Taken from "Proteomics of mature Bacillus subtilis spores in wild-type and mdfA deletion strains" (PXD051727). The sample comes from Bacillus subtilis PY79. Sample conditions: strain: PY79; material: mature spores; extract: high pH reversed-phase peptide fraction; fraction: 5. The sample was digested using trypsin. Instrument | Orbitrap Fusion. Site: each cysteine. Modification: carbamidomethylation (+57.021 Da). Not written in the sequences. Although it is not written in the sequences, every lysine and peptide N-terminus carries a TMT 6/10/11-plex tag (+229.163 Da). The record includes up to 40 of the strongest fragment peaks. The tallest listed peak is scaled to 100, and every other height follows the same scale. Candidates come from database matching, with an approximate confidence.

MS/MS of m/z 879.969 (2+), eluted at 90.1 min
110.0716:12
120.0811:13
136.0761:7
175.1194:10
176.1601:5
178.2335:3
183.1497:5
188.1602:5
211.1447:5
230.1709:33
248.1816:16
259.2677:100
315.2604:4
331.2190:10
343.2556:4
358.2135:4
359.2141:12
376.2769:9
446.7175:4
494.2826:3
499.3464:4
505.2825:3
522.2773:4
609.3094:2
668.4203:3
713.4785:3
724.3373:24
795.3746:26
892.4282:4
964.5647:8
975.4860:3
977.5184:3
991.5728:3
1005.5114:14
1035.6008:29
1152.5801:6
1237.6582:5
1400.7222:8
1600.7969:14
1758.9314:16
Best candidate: EYSDAPIFFLTAR
Estimated confidence: 0.99
Mods: only the fixed ones
Calculated monoisotopic mass: 1757.9191 Da
Intensity explained: 57%
Bonds covered: 9 of 12
Organism: Bacillus subtilis
Measured neutral mass: 1757.923 Da
Residues the ladder does not order: F9-A12
Marked peaks: 230.1709 -> intact tag; 1035.6008 -> y(9); 795.3746 -> b(5); 724.3373 -> b(4); 1758.9314 -> prec; 1005.5114 -> b(7); 120.0811 -> F immonium; 359.2141 -> b(1); 175.1194 -> y(1); 331.2190 -> a(1); 964.5647 -> y(8); 1400.7222 -> y(12); 136.0761 -> Y immonium; 1152.5801 -> b(8); 183.1497 -> int(PI-CO); 211.1447 -> int(PI); 1237.6582 -> y(11); 522.2773 -> b(2); 892.4282 -> b(6); 358.2135 -> int(PIF); 494.2826 -> a(2); 977.5184 -> a(7); 505.2825 -> int(PIFF); 609.3094 -> b(3)